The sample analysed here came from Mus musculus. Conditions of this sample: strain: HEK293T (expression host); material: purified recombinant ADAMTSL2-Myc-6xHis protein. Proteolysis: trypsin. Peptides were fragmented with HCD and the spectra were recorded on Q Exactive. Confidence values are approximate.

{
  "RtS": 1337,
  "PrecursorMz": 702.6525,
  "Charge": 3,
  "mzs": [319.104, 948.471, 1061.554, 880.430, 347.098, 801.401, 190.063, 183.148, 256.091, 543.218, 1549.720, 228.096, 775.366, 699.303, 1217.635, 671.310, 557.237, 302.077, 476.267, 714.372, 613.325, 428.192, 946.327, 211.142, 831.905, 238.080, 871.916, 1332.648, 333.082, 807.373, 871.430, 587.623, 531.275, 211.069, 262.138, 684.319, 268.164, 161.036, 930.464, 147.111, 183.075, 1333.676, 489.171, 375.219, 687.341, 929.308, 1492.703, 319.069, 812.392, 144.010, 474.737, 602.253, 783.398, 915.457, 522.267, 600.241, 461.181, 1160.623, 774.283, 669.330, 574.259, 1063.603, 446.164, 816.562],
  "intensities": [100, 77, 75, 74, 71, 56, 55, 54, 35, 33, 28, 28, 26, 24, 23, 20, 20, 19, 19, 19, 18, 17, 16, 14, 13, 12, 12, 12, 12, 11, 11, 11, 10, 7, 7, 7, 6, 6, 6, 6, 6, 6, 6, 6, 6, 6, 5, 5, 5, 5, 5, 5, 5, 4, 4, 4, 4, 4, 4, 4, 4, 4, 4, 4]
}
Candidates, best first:
1. C[Carbamidomethyl]E[Carbamidomethyl]PIGC[Carbamidomethyl]DGVLFSTHTLDK	0.60
2. [Carbamidomethyl]-C[Carbamidomethyl]EPIGC[Carbamidomethyl]DGVLFSTHTLDK	0.30
The fragments leave the site open.
Protein's organism: Mus musculus
Measured neutral mass: 2104.936 Da
Explained peaks for the leading candidate: 147.111 [y1]; 262.138 [y2]; 375.219 [y3]; 476.267 [y4]; 613.325 [y5]; 714.372 [y6]; 801.401 [y7]; 948.471 [y8]; 474.737 [y8++]; 1061.554 [y9]; 531.275 [y9++]; 1160.623 [y10]; 1217.635 [y11]; 1332.648 [y12]; 1492.703 [y13]; 1549.720 [y14]; 775.366 [y14++]; 831.905 [y15++]; 880.430 [y16++]; 347.098 [b2]; 557.237 [b4]; 774.283 [b6]; 946.327 [b8]; 783.398 [y7-H2O]; 930.464 [y8-H2O]; 522.267 [y9-H2O++]; 871.430 [y16-H2O++]; 871.916 [y16-NH3++]; 319.104 [a2]; 183.148 [int PI-CO]; 211.142 [int PI]; 268.164 [int PIG]; 333.082 [int GC[Carbamidomethyl]D]; 428.192 [int PIGC[Carbamidomethyl]]; 446.164 [int IGC[Carbamidomethyl]D]; 543.218 [int PIGC[Carbamidomethyl]D]; 600.241 [int PIGC[Carbamidomethyl]DG]